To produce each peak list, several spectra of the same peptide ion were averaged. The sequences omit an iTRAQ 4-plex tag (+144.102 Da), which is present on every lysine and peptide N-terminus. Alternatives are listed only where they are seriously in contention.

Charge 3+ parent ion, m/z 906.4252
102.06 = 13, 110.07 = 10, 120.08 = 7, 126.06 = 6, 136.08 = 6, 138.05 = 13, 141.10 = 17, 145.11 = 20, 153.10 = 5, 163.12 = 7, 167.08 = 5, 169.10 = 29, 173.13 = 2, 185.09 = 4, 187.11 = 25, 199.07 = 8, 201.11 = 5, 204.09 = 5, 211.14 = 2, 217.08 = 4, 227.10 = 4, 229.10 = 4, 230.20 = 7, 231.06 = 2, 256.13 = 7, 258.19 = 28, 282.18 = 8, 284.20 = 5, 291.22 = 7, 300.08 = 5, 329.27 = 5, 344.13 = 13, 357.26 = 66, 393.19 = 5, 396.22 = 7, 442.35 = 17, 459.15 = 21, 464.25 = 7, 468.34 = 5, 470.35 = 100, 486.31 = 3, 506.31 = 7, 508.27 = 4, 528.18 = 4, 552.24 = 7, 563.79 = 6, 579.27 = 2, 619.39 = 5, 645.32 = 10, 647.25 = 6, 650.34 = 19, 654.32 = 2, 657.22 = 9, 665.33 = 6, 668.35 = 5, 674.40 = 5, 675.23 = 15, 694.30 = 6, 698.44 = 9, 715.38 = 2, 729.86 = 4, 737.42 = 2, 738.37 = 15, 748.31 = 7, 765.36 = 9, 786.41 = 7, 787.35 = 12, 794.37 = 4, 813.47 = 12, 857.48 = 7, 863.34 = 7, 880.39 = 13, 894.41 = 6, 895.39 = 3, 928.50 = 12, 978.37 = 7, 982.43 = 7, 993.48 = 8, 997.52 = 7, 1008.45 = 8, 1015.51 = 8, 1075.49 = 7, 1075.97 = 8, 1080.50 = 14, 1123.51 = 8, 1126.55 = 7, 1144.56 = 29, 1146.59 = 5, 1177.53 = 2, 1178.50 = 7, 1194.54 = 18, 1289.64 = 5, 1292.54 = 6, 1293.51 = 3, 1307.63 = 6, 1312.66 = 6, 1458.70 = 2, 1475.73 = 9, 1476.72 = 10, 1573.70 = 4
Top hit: LVLPMDDSEPALNSLDDTRHS(+79.97)PA
Reliability: very high, 98%
Mods: phosphorylation on S21
Species: Mus musculus
Residues whose order the peaks leave open: P4-M5, P10-A11, S14-L15, T18-S21, P22-A23
Assigned peaks: 470.35 [b3], 357.26 [b2], 169.10 [y2-H2O], 1144.56 [b9], 258.19 [b1], 187.11 [y2], 459.15 [int PMDD], 145.11 [tag ion], 650.34 [y6-H3PO4], 1194.54 [y11-H3PO4], 442.35 [a3], 738.37 [y14-H3PO4 2+], 675.23 [int PMDDSE], 1080.50 [y10-H3PO4], 344.13 [int PMD], 880.39 [y8-H3PO4], 102.06 [E immonium], 928.50 [b7], 813.47 [b6], 787.35 [y14 2+], 1476.72 [y14-H3PO4 M+1], 110.07 [H immonium], 1475.73 [y14-H3PO4], 698.44 [b5], 765.36 [y7-H3PO4], 282.18 [int PAL], 993.48 [y9-H3PO4], 199.07 [int SE-H2O], 1015.51 [b8], 863.34 [y7], 1178.50 [y10], 256.13 [y3-H3PO4], 396.22 [int PALN], 230.20 [a1], 748.31 [y6], 1075.49 [y20-H3PO4 2+], 1126.55 [b9-H2O], 978.37 [y8], 997.52 [b8-H2O], 1307.63 [y12-H3PO4], 1312.66 [b11], 1292.54 [y11], 694.30 [y12-H2O 2+], 329.27 [a2], 201.11 [int PM-CO], 393.19 [y4-H3PO4], 229.10 [int PM], 227.10 [int EP], 1573.70 [y14], 217.08 [int SE], 895.39 [y16 2+], 231.06 [int DD], 211.14 [int LP], 654.32 [y12-H3PO4 2+]

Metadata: The sample was obtained from Mus musculus. Note that fragmentation was by HCD.